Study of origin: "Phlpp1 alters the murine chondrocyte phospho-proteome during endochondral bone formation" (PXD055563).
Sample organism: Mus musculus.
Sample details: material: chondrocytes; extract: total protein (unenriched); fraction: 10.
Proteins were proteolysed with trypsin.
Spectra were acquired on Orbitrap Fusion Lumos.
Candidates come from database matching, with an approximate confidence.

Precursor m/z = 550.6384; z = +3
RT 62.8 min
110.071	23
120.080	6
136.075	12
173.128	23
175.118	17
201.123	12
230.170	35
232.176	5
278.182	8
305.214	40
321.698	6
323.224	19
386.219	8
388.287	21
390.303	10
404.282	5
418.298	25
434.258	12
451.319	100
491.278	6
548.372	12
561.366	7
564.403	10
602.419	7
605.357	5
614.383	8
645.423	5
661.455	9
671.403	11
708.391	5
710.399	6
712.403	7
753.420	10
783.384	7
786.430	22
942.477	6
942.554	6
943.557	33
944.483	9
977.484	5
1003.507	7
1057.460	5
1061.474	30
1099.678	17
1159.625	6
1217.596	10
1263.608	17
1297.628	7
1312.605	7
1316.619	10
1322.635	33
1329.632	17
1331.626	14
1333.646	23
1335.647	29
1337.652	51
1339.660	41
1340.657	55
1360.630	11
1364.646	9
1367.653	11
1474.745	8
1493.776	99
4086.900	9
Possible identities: not identified